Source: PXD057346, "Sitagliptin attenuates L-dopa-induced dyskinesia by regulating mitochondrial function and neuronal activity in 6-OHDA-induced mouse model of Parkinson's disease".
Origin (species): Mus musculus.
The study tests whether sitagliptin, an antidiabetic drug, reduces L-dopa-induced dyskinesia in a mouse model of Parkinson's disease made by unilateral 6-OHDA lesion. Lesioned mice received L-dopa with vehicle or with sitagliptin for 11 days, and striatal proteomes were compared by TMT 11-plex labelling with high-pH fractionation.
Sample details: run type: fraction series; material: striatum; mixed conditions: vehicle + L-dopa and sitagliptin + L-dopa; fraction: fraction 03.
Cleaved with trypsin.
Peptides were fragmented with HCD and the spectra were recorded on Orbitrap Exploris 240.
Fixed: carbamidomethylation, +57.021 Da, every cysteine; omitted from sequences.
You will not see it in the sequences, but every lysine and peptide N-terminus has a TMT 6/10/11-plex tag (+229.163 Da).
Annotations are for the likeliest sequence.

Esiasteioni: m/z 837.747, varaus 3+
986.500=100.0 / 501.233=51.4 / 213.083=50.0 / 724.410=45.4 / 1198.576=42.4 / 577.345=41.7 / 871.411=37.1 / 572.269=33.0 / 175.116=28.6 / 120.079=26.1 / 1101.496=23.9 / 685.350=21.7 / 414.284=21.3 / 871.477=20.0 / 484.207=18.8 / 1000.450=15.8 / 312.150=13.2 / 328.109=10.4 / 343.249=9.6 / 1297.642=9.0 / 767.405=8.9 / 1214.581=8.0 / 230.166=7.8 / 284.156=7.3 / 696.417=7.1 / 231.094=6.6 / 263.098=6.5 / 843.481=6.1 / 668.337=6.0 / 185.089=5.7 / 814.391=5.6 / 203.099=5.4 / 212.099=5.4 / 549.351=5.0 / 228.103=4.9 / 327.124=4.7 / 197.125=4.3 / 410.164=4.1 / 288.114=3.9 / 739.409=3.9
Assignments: 986.50: b6, 501.23: y4, 213.08: DP internal, 724.41: b4, 1198.58: b8, 577.35: b3, 871.41: y8, 572.27: y5, 175.12: y1, 120.08: immonium F, 1101.50: y10, 685.35: y6, 414.28: b2, 871.48: b5, 484.21: y4-NH3, 1000.45: y9, 312.15: PDV internal, 328.11: DPD internal, 343.25: b1, 1297.64: b9, 1214.58: y11, 230.17: whole tag, 696.42: a4, 231.09: TE internal, 263.10: FD internal, 843.48: a5, 185.09: DP-CO internal, 814.39: y7, 203.10: TE-CO internal, 212.10: PN internal, 549.35: a3, 327.12: PND internal, 410.16: FFD internal, 288.11: TEG internal
Peptide call: LAYFFDPDVLTEGELAPNDR, probability 99%
Modifications: only the fixed ones; Formula: C112[13C]4H172N25[15N]O36; Calculated monoisotopic mass: 2510.2532 Da; Matched intensity: 95%; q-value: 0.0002; Species: Mus musculus